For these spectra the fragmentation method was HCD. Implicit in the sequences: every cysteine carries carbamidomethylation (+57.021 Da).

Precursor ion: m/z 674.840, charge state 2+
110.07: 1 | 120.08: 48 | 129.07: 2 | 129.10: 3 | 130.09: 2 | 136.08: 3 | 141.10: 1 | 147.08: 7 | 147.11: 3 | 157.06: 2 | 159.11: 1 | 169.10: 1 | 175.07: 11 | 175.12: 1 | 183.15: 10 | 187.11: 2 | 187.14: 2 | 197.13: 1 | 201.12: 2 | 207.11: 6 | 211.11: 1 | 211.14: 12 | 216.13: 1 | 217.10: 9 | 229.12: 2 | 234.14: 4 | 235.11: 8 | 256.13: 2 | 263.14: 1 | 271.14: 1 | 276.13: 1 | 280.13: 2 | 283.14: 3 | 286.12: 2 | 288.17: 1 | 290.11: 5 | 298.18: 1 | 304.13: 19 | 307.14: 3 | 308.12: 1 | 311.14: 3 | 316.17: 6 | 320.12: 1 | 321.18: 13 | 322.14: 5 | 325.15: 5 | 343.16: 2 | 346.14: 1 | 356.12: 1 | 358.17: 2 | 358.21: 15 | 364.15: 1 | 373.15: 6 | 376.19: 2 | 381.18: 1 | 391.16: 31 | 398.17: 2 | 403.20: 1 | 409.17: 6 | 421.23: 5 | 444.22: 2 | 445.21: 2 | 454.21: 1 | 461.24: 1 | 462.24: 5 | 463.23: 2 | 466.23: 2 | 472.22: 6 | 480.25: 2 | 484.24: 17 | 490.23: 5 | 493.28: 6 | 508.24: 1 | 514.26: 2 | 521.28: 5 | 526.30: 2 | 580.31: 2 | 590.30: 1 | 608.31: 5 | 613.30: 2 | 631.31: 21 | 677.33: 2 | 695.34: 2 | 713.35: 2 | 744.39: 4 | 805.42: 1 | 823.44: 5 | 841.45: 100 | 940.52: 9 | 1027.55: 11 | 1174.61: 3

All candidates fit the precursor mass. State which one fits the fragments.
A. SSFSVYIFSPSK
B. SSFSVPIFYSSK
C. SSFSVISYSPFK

B, sequence SSFSVPIFYSSK.

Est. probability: 99%
Assigned peaks:
imm F: 120.08
y(1)-H2O: 129.10
y(1)-NH3: 130.09
imm Y: 136.08
a(2): 147.08
y(1): 147.11
b(2)-H2O: 157.06
internal SV-CO: 159.11
internal SV-H2O: 169.10
b(2): 175.07
internal PI-CO: 183.15
internal SV: 187.11
internal VP: 197.13
internal SF-CO: 207.11
internal PI: 211.14
y(2)-H2O: 216.13
internal SF-H2O: 217.10
y(2): 234.14
internal SF: 235.11
internal FY-CO: 283.14
b(3)-H2O: 304.13
internal FY: 311.14
y(3): 321.18
b(3): 322.14
internal PIF: 358.21
a(4): 381.18
b(4)-H2O: 391.16
internal FYS: 398.17
b(4): 409.17
y(7)++: 421.23
y(4)-H2O: 466.23
a(5): 480.25
y(4): 484.24
b(5)-H2O: 490.23
b(5): 508.24
internal PIFY: 521.28
internal PIFYS: 608.31
y(5)-H2O: 613.30
y(5): 631.31
internal PIFYSS: 695.34
y(6): 744.39
y(7)-H2O: 823.44
y(7): 841.45
y(8): 940.52
y(9): 1027.55
y(10): 1174.61